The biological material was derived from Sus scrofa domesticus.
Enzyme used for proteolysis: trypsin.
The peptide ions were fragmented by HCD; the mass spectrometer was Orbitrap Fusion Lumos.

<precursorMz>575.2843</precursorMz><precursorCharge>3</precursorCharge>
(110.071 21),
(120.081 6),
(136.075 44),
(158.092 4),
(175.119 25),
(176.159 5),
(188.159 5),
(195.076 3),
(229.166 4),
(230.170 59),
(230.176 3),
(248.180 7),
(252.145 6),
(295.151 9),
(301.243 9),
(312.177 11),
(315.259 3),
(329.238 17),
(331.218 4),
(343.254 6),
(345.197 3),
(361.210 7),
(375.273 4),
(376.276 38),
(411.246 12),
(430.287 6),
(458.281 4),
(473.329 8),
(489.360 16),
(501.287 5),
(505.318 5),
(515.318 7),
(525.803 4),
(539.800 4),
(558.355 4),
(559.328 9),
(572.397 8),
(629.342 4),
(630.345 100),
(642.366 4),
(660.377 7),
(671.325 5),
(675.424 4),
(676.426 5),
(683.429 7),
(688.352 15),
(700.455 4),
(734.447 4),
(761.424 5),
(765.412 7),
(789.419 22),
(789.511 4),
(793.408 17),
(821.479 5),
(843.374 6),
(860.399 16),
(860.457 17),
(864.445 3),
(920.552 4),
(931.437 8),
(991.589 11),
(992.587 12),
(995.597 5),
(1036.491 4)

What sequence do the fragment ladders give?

The precursor m/z of 575.2843 at charge 3+ translates to a neutral mass of 1722.831 Da.

y series (read from the C-terminus; start 19.018, water plus a proton):
y1 175.119: +156.101 = R
y2 312.177: +137.058 = H
y3 411.246: +99.069 = V
y5 688.352: +277.106 = possibly N + Y (order not shown)
y7 860.399: +172.047 = possibly D + G (order not shown)
y8 931.437: +71.038 = A
Remaining mass between the last y ion and MH+: 792.40 = an unresolved gap

b ions, from the N-terminus, starting at a proton (1.007):
b1 329.238: +328.231 = V with the terminal +229.16
b2 515.318: +186.080 = W
b3 630.345: +115.027 = D
b4 793.408: +163.063 = Y
b5 864.445: +71.037 = A
b7 1036.491: +172.046 = possibly D + G (order not shown)

These steps get as far as (+229.16)-VWDYA[gap 172.046][gap 277.106]VHR, leaving the gaps open.

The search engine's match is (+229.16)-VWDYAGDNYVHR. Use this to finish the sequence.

172.046: GD, 172.048 by calculation
277.106: NY, 277.106 by calculation
The peptide's calculated mass is 1722.832 Da.

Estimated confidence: secure
Explained peaks: imm H (110.071), imm Y (136.075), y1-NH3 (158.092), y1 (175.119), whole tag (230.170), y2-NH3 (295.151), a1 (301.243), y2 (312.177), b1 (329.238), y3 (411.246), b2 (515.318), b3 (630.345), y5-NH3 (671.325), y5 (688.352), a4 (765.412), b4 (793.408), y7-NH3 (843.374), y7 (860.399), b5 (864.445), y8 (931.437), b7 (1036.491)
Probably mixed in: (+229.16)-TVETEAVQM(+15.99)LK(+229.16), charge 3, m/z 575.00; its peaks: y1 (376.276), b2 (430.287), y2 (489.360), b3 (559.328), b4 (660.377), b5 (789.419), b6 (860.457)